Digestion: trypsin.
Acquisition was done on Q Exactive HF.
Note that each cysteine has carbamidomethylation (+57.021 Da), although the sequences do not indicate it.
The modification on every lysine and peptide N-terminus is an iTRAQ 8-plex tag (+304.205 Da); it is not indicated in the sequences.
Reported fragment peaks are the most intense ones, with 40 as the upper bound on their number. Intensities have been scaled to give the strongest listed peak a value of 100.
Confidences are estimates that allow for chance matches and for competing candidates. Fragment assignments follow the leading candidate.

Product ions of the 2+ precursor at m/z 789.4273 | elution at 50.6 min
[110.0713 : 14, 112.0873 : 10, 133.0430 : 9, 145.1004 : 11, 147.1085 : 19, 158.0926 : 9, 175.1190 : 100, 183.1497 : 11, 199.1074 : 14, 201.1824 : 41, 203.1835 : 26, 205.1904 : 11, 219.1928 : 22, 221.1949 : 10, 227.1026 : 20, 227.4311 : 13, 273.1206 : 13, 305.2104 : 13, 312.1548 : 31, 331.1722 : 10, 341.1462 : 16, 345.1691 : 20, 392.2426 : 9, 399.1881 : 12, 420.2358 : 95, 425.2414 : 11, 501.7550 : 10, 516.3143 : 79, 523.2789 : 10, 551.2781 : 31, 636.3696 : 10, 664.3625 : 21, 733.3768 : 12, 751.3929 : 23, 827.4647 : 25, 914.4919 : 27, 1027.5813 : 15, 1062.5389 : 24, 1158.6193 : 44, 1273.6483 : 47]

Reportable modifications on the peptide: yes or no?
No, none.

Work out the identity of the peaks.
- 175.1190: y1
- 516.3143: y4
- 827.4647: y7
- 914.4919: y8
- 1027.5813: y9
- 1158.6193: y10
- 420.2358: b1
- 551.2781: b2
- 664.3625: b3
- 751.3929: b4
- 1062.5389: b7
- 158.0926: y1-NH3
- 273.1206: y2-NH3
- 733.3768: b4-H2O
- 392.2426: a1
- 523.2789: a2
- 636.3696: a3
- 312.1548: internal-PVD
- 399.1881: internal-SPVD
- 425.2414: internal-PVDI
- 112.0873: R-NH3 immonium
- 305.2104: tag ion

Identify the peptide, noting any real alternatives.
DMLSPVDIIDR
Posterior probability: 99%